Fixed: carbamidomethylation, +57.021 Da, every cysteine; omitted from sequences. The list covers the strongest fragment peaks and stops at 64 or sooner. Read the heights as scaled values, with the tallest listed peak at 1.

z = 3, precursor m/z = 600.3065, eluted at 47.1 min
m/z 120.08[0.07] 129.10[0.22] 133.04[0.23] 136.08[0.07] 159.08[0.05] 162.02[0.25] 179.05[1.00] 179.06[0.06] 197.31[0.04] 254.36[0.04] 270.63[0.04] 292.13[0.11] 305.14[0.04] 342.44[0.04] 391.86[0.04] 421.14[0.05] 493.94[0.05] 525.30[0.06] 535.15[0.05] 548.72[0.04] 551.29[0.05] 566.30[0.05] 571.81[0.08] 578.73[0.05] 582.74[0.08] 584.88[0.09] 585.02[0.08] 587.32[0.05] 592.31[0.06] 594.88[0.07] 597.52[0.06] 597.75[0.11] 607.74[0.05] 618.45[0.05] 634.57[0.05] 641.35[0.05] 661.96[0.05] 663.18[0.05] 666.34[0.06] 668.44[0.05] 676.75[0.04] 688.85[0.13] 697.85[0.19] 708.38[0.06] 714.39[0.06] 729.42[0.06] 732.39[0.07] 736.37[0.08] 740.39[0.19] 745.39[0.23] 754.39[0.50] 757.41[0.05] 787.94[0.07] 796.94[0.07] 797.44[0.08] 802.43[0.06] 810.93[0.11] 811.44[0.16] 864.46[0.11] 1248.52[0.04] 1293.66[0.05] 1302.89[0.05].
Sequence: DTIRSYKKEDGTLLC 0.90
Precursor mass error: +2.5 ppm
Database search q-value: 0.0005
Neutral mass: 1797.898 Da
Order taken from the database: D1-Y6, K8-T12
Fragment ions: immonium C(cam) 133.04, immonium Y 136.08, internal GT 159.08, y1 179.05, y2 292.13, b12-H2O²⁺ 688.85, b12²⁺ 697.85, b6 736.37, b13-H2O²⁺ 745.39, b13²⁺ 754.39, b14²⁺ 810.93, b14²⁺ isotope 811.44, b7 864.46

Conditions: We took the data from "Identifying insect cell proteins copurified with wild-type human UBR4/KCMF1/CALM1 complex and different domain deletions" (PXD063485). The biological source of the sample is Trichoplusia ni. Complexes overexpressed in High Five cells, purified by HisTrap and size-exclusion chromatography; in-solution urea denaturation, DTT/IAA, digestion with trypsin, LysC or AspN (semi-specific N-terminal search); Orbitrap Exploris 480. Enzyme: Asp-N. MS2 spectra: HCD, acquired on Orbitrap Exploris 480.